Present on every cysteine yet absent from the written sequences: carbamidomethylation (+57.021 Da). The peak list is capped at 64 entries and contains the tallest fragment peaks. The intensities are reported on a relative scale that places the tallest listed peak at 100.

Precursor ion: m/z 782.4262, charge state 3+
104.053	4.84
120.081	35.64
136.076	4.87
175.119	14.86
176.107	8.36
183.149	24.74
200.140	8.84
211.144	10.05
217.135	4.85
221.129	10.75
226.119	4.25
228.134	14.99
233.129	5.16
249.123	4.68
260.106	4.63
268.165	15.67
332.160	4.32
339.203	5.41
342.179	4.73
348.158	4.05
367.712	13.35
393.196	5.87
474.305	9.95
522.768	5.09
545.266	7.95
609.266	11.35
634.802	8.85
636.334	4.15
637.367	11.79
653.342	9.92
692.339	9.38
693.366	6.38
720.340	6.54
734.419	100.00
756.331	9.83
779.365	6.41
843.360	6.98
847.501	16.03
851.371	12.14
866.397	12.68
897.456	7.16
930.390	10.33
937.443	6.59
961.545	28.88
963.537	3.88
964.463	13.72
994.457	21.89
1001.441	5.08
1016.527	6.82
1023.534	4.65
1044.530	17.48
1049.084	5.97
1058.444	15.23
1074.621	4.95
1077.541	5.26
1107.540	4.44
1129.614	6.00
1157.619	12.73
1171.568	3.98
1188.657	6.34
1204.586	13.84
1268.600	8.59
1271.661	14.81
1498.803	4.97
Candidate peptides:
1. FTTFRPFFINLNLPYSVIR (0.90)
Mods: none | Molecular formula: C115H169N27O26 | Intensity explained: 60% | Bond coverage: 12 of 18 | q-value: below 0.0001 | Observed mass: 2344.257 Da | Order taken from the database: F1-T2, T3-R5, P6-F7, S16-I18
Peak assignments:
120.081: imm F
136.076: imm Y
175.119: y1
183.149: int LP-CO
200.140: int IN-CO
211.144: int LP
221.129: a2
228.134: int IN
249.123: b2
332.160: b3-H2O
342.179: int NLN
348.158: int PYS
367.712: y6 2+
474.305: y4
522.768: b8 2+
636.334: b10 2+
637.367: y5
653.342: b5
734.419: y6
847.501: y7
897.456: b7
961.545: y8
1044.530: b8
1049.084: y17 2+
1074.621: y9
1129.614: a9
1157.619: b9
1188.657: y10
1271.661: b10
1498.803: b12

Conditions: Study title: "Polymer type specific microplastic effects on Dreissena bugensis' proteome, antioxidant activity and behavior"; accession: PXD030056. Source species: Dreissena rostriformis bugensis. The proteins underwent trypsin digestion. Acquired on Q Exactive HF-X.